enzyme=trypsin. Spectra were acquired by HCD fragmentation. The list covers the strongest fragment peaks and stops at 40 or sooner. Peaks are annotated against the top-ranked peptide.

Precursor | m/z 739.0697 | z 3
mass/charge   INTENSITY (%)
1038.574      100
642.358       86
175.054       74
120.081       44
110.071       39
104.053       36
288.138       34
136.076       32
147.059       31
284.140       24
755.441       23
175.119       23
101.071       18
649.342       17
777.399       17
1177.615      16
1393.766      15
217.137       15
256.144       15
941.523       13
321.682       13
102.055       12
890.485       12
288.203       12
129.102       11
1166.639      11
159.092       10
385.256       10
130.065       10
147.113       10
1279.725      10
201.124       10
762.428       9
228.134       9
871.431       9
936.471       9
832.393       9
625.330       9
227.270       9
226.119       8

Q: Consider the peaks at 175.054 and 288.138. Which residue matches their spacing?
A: It works out to 113.084, which fits leucine or isoleucine (L/I) (residue mass 113.084).

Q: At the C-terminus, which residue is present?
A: R, that is, arginine.

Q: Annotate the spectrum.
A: immonium Q = 101.071, immonium E = 102.055, immonium M = 104.053, immonium H = 110.071, a1 = 147.059, immonium W = 159.092, b1 = 175.054, y1 = 175.119, internal-QP = 226.119, internal-NI = 228.134, internal-PW-CO = 256.144, internal-PW = 284.140, b2 = 288.138, y2 = 288.203, y5 2+ = 321.682, y5-NH3 = 625.330, y5 = 642.358, y6 = 755.441, b8 = 936.471, y7 = 941.523, y8 = 1038.574, y9 = 1166.639, b10 = 1177.615, y10 = 1279.725, y11 = 1393.766

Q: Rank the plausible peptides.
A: [Carbamyl]-MIIGNIHNLQPWLPQELR
How sure: 90%
Alternatives: none in contention

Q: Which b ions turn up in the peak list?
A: b1, b2, b8 and b10.

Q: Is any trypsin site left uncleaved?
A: Missed sites: 0.